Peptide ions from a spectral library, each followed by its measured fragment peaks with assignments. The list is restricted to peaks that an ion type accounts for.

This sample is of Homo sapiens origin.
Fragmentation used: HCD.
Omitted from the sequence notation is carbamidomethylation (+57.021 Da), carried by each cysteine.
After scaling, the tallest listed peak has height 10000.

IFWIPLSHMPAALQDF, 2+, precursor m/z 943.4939
159.092;10000 immonium W
447.241;9526 b3
1326.657;6909 y12
261.161;4697 b2
761.386;3191 y7
233.166;2949 a2
566.278;2917 int PLSHM
272.176;2490 int WI-CO
391.163;1783 y3-H2O
166.087;1681 y1
120.081;1660 immonium F
1125.600;1393 b9
334.155;1317 int FW
242.151;1251 int LQ
1365.732;1227 b12 isotope
409.173;1198 y3
560.324;1193 b4
1364.721;1132 b12
1478.819;1056 b13 isotope
596.306;955 int PAALQD
435.237;887 int PLSH
532.331;853 a4
1309.628;839 y12-NH3
244.094;820 int QD
1116.525;753 y10
300.171;746 int WI
281.114;743 y2
1440.752;676 y13 isotope
1477.808;641 b13
1439.747;629 y13
892.430;603 y8
481.278;594 int PAALQ
357.178;587 int LQD
240.135;499 int PAA
1308.647;485 y12-H2O
1029.491;452 y9
994.551;426 b8
1625.821;393 y14
1293.687;391 b11
353.218;361 int PAAL
522.258;336 y4
Assignment confidence: confident

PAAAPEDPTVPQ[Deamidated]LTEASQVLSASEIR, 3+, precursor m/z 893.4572
949.464;10000 b10
775.431;8022 y7
662.348;6484 y6
874.500;4211 y8
652.294;3914 b7
504.278;3381 y4
1089.590;3096 y10
575.316;2739 y5
311.172;2317 b4
1160.630;2218 y11
288.203;1925 y2
1002.559;1875 y9
931.452;1814 b10-H2O
227.103;1530 int PE
175.119;1515 y1
240.135;1432 b3
639.299;1290 int PEDPTV
340.187;1287 int PQ[Deamidated]L
1390.720;1127 y13
641.314;1111 int PQ[Deamidated]LTEA
1289.671;1101 y12
1175.564;1031 b12
417.246;972 y3
850.392;956 b9
570.278;910 int PQ[Deamidated]LTE
342.130;884 int PED
832.384;827 b9-H2O
865.457;784 y16 2+
228.134;743 int QV
537.264;726 b6
441.237;634 int PQ[Deamidated]LT
634.281;596 b7-H2O
921.471;547 a10
283.176;499 a4
315.167;454 int SQV
Assignment confidence: confident

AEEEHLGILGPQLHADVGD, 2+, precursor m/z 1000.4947
709.318;10000 b6
596.234;9175 b5
855.931;8979 b16 2+
110.072;8938 immonium H
879.424;8064 b8
992.508;6908 b9
1291.667;6834 y13
1008.479;6471 y10
613.260;6409 y6
766.340;5854 b7
1121.563;4604 y11
568.239;4498 a5
905.464;4440 b17 2+
762.897;3772 b14 2+
681.320;3258 a6
242.151;2847 int QL
1387.729;2833 b13
951.458;2708 y9
798.415;2643 b15 2+
1404.753;2402 y14
771.410;2145 y15 2+
851.430;1897 a8
991.989;1875 p-NH3 2+
201.088;1775 b2
1274.644;1744 b12
726.343;1639 y7
933.975;1585 b18 2+
251.151;1567 int HL
324.132;1400 int HAD
991.488;1385 p-H2O 2+
209.104;1353 int HA
267.110;1186 int EH
423.201;1078 int HADV
Assignment confidence: confident

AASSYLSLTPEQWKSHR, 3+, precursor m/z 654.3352
1067.539;10000 y8
136.076;7988 immonium Y
534.274;6240 y8 2+
143.082;5303 b2
115.087;4185 a2
201.124;3367 int LS
173.129;2651 int LS-CO
175.119;2488 y1
584.798;2404 y9 2+
399.210;2367 y3
320.125;2361 int SSY-H2O
713.386;2335 y5
110.072;2076 immonium H
841.445;1921 y6
527.305;1648 y4
223.108;1553 int SY-CO
685.357;1548 y11 2+ isotope
1168.589;1510 y9
215.139;1426 int LT
102.055;1407 immonium E
227.103;1405 int PE
249.160;1405 int YL-CO
355.161;1285 int PEQ
251.103;1262 int SY
302.171;1246 int SLT
684.855;1213 y11 2+
199.108;1193 int TP
338.135;1085 int SSY
299.136;1060 b4-H2O
970.485;1058 y7
230.114;1046 b3
101.071;909 immonium Q
187.144;892 int LT-CO
212.103;887 b3-H2O
159.077;831 int AS
364.187;787 int SYL
312.178;780 y2
1050.519;727 y8-NH3
1368.702;726 y11
346.176;724 int SYL-H2O
277.155;641 int YL
741.401;625 y12 2+
159.092;617 immonium W
676.349;605 y11-NH3 2+
284.161;593 int SLT-H2O
Assignment confidence: confident

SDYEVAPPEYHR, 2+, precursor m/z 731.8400
798.401;10000 y6
869.439;4888 y7
136.078;3210 immonium Y
399.703;2092 y6 2+
968.491;1895 y8
293.118;1742 int YE
366.135;1451 b3
495.183;1226 b4
594.254;980 b5
392.187;510 int YEV
1097.537;468 y9
475.245;355 y3
175.122;349 y1
477.169;313 b4-H2O
566.253;305 a5
348.126;245 b3-H2O
Assignment confidence: confident